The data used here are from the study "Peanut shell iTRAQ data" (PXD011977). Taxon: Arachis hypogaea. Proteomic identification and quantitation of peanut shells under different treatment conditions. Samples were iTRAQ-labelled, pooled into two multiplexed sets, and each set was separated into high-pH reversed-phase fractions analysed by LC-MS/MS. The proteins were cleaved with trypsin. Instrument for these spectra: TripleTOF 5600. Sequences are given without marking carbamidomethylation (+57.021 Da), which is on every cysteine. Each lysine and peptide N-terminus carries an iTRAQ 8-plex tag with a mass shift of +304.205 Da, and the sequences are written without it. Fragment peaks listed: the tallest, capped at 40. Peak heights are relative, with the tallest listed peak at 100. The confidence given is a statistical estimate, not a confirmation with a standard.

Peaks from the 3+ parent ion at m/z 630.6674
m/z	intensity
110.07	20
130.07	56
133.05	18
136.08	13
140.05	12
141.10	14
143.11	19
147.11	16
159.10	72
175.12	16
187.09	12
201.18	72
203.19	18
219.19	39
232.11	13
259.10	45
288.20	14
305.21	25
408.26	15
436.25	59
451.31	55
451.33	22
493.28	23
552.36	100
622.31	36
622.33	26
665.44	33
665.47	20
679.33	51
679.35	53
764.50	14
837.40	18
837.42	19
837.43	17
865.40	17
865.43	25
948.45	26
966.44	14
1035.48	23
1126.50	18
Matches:
1) MGEGWTCVITK (prob. 99%)
Modifications: only the fixed ones
Elemental formula: C69[13C]14H136N20[15N]2O23S2
Theoretical neutral mass: 1889.0000 Da
Intensity explained: 44%
Bond coverage: 10 of 10
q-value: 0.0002
Protein: Uncharacterized protein (Ahy_Scaffold1g107437, A0A444WVW5)
Position in protein: 43-53
Species: Arachis hypogaea
Residues the ladder does not order: none
Peak labels: whole tag (305.21), a1 (408.26), b1 (436.25), y1 (451.31), b2 (493.28), y2 (552.36), b3 (622.31), y3 (665.44), b4 (679.35), y4 (764.50), a5 (837.42), b5 (865.43), b6-H2O (948.45), b6 (966.44), b7 (1126.50)